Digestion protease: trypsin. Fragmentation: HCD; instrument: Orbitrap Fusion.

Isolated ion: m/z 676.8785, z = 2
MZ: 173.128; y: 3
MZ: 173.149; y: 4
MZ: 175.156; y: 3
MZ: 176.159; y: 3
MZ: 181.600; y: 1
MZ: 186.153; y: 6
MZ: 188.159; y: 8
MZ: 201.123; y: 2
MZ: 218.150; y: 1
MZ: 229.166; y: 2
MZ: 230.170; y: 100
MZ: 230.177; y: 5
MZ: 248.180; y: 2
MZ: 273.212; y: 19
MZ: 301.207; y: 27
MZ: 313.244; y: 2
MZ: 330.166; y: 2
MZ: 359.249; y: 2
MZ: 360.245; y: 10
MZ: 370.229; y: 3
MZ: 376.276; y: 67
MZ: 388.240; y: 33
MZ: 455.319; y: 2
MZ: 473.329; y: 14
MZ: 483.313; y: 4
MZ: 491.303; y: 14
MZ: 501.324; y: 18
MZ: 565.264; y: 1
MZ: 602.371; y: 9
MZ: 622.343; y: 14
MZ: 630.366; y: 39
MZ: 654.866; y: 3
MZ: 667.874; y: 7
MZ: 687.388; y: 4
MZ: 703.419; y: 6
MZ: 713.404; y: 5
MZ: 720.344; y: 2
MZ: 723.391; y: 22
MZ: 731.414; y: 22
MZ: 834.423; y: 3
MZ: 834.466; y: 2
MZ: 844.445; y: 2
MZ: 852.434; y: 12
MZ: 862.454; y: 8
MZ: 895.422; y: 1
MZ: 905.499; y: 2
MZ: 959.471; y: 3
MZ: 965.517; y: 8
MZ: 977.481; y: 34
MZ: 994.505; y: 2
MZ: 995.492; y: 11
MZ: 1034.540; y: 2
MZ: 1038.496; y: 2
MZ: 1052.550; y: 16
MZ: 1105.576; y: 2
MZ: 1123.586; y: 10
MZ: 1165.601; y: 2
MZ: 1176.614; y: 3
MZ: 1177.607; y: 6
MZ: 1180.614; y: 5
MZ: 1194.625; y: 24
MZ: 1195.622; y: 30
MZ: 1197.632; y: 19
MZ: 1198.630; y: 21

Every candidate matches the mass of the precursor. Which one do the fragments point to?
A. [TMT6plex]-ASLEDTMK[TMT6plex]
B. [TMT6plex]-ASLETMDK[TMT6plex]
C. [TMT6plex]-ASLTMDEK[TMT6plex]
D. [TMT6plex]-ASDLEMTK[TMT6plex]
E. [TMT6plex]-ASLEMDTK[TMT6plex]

The peptide is [TMT6plex]-ASLETMDK[TMT6plex] (B). Matches (b and y ions) = 10 for A, 14 for B, 9 for C, 6 for D and 10 for E.

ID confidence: firm
Annotated peaks: 173.128 [SL-CO internal]; 201.123 [SL internal]; 230.170 [tag ion]; 273.212 [a1]; 301.207 [b1]; 330.166 [SLE internal]; 359.249 [y1-NH3]; 360.245 [a2]; 370.229 [b2-H2O]; 376.276 [y1]; 388.240 [b2]; 473.329 [a3]; 483.313 [b3-H2O]; 491.303 [y2]; 501.324 [b3]; 602.371 [a4]; 622.343 [y3]; 630.366 [b4]; 667.874 [prec-H2O^2]; 703.419 [a5]; 713.404 [b5-H2O]; 723.391 [y4]; 731.414 [b5]; 834.423 [y5-H2O]; 844.445 [b6-H2O]; 852.434 [y5]; 862.454 [b6]; 959.471 [b7-H2O]; 965.517 [y6]; 977.481 [b7]; 1034.540 [y7-H2O]; 1052.550 [y7]